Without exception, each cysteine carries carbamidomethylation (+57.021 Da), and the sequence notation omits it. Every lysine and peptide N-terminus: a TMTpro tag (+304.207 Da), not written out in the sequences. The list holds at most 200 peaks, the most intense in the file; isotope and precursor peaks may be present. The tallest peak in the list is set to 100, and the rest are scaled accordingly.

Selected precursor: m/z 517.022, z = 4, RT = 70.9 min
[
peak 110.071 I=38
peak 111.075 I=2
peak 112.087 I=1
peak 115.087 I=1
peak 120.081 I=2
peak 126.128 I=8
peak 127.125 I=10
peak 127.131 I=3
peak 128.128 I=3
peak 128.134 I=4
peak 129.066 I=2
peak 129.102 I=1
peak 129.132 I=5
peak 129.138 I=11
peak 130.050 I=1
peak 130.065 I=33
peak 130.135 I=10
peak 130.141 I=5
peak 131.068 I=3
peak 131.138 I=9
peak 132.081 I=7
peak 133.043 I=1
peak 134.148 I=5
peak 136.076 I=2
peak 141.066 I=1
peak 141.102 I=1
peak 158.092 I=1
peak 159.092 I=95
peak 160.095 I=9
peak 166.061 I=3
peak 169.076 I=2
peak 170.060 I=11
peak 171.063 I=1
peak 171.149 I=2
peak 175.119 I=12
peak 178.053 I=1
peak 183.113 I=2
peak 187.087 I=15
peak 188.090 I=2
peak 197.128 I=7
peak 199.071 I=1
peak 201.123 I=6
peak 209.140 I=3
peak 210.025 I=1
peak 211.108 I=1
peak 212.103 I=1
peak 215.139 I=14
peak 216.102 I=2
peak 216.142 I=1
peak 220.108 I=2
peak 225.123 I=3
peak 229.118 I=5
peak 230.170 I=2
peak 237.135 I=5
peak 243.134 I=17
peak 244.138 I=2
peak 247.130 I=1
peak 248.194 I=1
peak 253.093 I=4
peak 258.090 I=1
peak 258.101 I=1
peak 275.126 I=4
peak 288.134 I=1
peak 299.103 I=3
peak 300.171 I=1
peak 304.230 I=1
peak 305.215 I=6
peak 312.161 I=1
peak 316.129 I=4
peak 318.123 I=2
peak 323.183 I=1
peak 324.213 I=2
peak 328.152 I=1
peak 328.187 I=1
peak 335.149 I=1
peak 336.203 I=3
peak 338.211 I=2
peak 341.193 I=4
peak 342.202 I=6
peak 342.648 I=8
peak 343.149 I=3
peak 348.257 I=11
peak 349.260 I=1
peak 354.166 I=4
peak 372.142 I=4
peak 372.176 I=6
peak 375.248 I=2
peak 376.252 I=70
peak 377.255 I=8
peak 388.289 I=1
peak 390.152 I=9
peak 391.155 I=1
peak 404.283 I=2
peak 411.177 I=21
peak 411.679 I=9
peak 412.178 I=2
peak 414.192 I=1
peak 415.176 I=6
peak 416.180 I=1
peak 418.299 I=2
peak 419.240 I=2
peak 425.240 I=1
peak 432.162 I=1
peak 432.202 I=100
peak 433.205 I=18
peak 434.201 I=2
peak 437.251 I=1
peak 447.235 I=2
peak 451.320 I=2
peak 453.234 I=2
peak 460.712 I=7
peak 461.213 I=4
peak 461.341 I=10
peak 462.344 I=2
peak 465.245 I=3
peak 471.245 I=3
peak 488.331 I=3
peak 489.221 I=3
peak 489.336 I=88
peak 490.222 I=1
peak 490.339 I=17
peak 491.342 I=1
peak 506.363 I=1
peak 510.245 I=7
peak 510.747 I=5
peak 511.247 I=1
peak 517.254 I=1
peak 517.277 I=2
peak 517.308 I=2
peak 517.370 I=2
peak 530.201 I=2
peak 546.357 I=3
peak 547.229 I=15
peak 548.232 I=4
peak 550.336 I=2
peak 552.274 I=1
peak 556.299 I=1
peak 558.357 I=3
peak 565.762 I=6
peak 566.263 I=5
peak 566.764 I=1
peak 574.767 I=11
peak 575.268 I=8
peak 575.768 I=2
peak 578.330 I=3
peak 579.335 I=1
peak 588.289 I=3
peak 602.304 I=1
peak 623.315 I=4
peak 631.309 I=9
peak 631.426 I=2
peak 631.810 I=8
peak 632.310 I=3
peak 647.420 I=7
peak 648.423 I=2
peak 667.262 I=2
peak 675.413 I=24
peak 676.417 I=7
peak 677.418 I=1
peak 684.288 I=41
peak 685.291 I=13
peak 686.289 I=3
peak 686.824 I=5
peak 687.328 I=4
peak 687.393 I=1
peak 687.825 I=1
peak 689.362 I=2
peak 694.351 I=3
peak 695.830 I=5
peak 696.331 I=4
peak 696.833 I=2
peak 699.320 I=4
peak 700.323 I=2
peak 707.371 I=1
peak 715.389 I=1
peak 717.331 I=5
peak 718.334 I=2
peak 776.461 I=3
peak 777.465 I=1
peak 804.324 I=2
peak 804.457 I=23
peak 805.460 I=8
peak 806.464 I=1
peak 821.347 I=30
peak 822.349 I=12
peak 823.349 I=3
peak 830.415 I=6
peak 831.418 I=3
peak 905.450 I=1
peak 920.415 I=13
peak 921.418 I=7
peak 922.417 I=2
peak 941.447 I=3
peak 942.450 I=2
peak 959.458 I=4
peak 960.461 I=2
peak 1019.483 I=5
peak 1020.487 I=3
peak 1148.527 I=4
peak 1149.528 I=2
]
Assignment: ALWEIEVVHHDPCR (very strong)
Modifications: only the fixed ones
Chemical formula: C86[13C]7H142N24[15N]2O25S
Monoisotopic mass: 2064.0536 Da
Intensity explained: 82%
Backbone bonds with an ion: 13 of 13
Source protein: Inositol 1,4,5-trisphosphate-gated calcium channel ITPR2 (Itpr2, Q9Z329)
Order taken from the database: none
Peaks accounted for: 432.202 y3, 159.092 Imm-W, 489.336 b2, 376.252 b1, 684.288 y5, 110.071 Imm-H, 821.347 y6, 675.413 b3, 804.457 b4, 411.177 y6(2+), 433.205 y3 M+1, 490.339 b2 M+1, 243.134 EI internal, 547.229 y4, 215.139 EI-28 internal, 685.291 y5 M+1, 920.415 y7, 175.119 y1, 822.349 y6 M+1, 129.138 tag reporter, 574.767 y9(2+), 348.257 a1, 130.135 tag reporter, 461.341 a2, 127.125 tag reporter, 631.309 y10(2+), 160.095 Imm-W M+1, 411.679 y6(2+) M+1, 131.138 tag reporter, 390.152 HHD internal, 575.268 y9(2+) M+1, 805.460 b4 M+1, 377.255 b1 M+1, 126.128 tag reporter, 631.810 y10(2+) M+1, 342.648 y5(2+), 647.420 a3, 510.245 y8(2+), 676.417 b3 M+1, 460.712 y7(2+), 921.418 y7 M+1, 565.762 y9-18(2+), 305.215 cleaved tag, 415.176 y3-17, 201.123 EV-28 internal, 342.202 IEV internal, 372.176 EIE internal, 134.148 tag reporter, 566.263 y9-18(2+) M+1, 229.118 EV internal, 695.830 y11(2+), 129.132 tag reporter, 237.135 VH internal, 130.141 tag reporter, 1019.483 y8, 510.747 y8(2+) M+1, 686.824 y11-18(2+), 354.166 EIE-18 internal, 696.331 y11(2+) M+1, 128.134 tag reporter, 253.093 HD internal, 687.328 y11-18(2+) M+1, 1148.527 y9, 275.126 HH internal, 461.213 y7(2+) M+1, 548.232 y4 M+1, 316.129 WE internal, 225.123 EI-18 internal, 128.128 tag reporter, 489.221 VHHD internal, 127.131 tag reporter, 1020.487 y8 M+1, 776.461 a4, 686.289 y5 M+2, 471.245 EIEV internal, 465.245 EVVH internal, 632.310 y10(2+) M+2, 343.149 y5(2+) M+1, 336.203 VVH internal, 823.349 y6 M+2, 209.140 VH-28 internal, 648.423 a3 M+1, 1149.528 y9 M+1, 575.768 y9(2+) M+2, 111.075 Imm-H M+1, 318.123 y2-17, 244.138 EI internal M+1, 667.262 y5-17, 412.178 y6(2+) M+2, 462.344 a2 M+1, 530.201 y4-17, 696.833 y11(2+) M+2, 804.324 y6-17, 922.417 y7 M+2, 247.130 HH-28 internal, 511.247 y8(2+) M+2, 566.764 y9-18(2+) M+2, 687.825 y11-18(2+) M+2, 288.134 WE-28 internal, 806.464 b4 M+2, 258.090 PC internal, 112.087 Imm-R-17, 300.171 LW internal, 216.142 EI-28 internal M+1, 414.192 y3-18, 491.342 b2 M+2, 391.155 HHD internal M+1, 416.180 y3-17 M+1, 328.187 EVV internal, 349.260 a1 M+1, 158.092 y1-17, 777.465 a4 M+1, 335.149 y2, 133.043 Imm-C(cam), 211.108 EV-18 internal, 677.418 b3 M+2, 490.222 VHHD internal M+1

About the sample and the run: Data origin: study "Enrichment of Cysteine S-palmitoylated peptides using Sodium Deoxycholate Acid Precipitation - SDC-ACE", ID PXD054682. Species in the dataset: Acyrthosiphon pisum and Mus musculus. Digestion: trypsin. The spectra were recorded with HCD fragmentation.